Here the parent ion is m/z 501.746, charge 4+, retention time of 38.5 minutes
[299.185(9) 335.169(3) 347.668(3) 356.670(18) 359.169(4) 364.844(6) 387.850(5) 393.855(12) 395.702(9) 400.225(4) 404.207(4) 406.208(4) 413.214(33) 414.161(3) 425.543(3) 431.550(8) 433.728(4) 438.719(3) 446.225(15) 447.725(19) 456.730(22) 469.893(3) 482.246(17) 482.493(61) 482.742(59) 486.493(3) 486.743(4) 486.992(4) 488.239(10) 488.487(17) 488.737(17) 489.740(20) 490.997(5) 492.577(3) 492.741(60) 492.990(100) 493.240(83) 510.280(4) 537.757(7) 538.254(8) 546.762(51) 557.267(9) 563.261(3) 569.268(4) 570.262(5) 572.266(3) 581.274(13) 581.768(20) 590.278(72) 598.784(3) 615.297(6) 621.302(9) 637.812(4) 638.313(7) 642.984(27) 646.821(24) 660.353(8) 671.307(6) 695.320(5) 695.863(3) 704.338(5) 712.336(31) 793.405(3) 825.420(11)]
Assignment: [Carbamyl]-VRPNSDLSNSTGQSPHHK
Posterior probability: 60%
Runners-up: nothing close
Peaks accounted for: 299.185 (b2), 347.668 (b6-H2O(2+)), 356.670 (b6(2+)), 364.844 (y10(3+)), 393.855 (y11(3+)), 395.702 (y7(2+)), 404.207 (y3-NH3), 413.214 (b7(2+)), 414.161 (int(PNSD)), 431.550 (y12(3+)), 446.225 (y8(2+)), 447.725 (b8-H2O(2+)), 456.730 (b8(2+)), 469.893 (y13(3+)), 489.740 (y9(2+)), 510.280 (b4), 537.757 (y10-H2O(2+)), 538.254 (y10-NH3(2+)), 546.762 (y10(2+)), 557.267 (b10(2+)), 569.268 (y16(3+)), 581.274 (y11-H2O(2+)), 581.768 (y11-NH3(2+)), 590.278 (y11(2+)), 598.784 (b11-H2O(2+)), 621.302 (y17(3+)), 637.812 (y12-H2O(2+)), 638.313 (y12-NH3(2+)), 646.821 (y12(2+)), 704.338 (y13(2+)), 712.336 (b6), 825.420 (b7)

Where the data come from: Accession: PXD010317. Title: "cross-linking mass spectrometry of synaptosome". The sample was obtained from Mus musculus. Experimental condition: run type: fraction series; strain: C57BL/6; material: hippocampus; extract: synaptosome fraction; treatment: DSSO cross-linking; fraction: SCX fraction 18. The sample was digested using trypsin. MS2 spectra: CID, acquired on LTQ Orbitrap Elite.